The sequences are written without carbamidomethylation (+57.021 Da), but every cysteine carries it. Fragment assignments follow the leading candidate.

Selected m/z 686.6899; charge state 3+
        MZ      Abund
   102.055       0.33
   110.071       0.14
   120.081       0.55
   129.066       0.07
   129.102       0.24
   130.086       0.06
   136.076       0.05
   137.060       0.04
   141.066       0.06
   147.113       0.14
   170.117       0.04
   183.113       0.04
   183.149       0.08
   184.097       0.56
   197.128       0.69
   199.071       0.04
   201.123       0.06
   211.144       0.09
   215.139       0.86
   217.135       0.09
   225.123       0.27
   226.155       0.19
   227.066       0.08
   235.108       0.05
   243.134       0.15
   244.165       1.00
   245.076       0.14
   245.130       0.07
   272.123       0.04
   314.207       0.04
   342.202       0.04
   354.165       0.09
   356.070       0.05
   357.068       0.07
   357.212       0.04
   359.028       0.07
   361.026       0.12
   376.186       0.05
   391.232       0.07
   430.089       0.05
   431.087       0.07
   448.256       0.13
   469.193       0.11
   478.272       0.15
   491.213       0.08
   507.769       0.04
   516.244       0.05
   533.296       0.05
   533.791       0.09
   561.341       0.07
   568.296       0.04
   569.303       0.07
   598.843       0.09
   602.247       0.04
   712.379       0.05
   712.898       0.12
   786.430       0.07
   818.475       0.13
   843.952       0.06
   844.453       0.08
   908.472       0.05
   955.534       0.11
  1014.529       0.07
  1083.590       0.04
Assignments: 147.113: y1 +K, 244.165: y2 +P, 391.232: y3 +F, 448.256: y4 +G, 561.341: y5 +L, 818.475: y8 +GSI, 955.534: y9 +H, 478.272: y9^2+, 1083.590: y10 +Q, 598.843: y11^2+ +L, 712.898: y12^2+ +K[+100.0160], 786.430: y13^2+ +F, 843.952: y14^2+ +D, 908.472: y15^2+ +E, 243.134: b2 +EL, 129.102: y1-18, 130.086: y1-17, 226.155: y2-18, 533.296: y10-18^2+, 533.791: y10-17^2+, 225.123: b2-18, 354.165: b3-18, 469.193: b4-18, 102.055: a1, 215.139: a2, 183.113: int SI-18, 201.123: int SI, 217.135: int FP-28, 227.066: int ED-18, 245.076: int ED, 245.130: int FP, 314.207: int SIL, 342.202: int K[+100.0160]L, 376.186: int FK[+100.0160], 491.213: int DFK[+100.0160], 110.071: H immonium, 120.081: F immonium, 844.453: y14^2+ 13C
First choice: ELEDFK[+100.0160]LQHGSILGFPK, 99%
Modifications: succinylation on K6
Elemental formula: C95H144N22O29
Calculated mass: 2057.0470 Da
Error: +0.4 ppm
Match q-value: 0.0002
Protein's organism: Mus musculus

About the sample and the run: The specimen is from Mus musculus. Recorded for this sample: strain: C57BL/6; material: brain tissue; treatment: sham (saline injection); time: 3 days after surgery; extract: succinyllysine-enriched peptides. The peptides result from digestion with trypsin. Spectra from Q Exactive HF, fragmentation method HCD.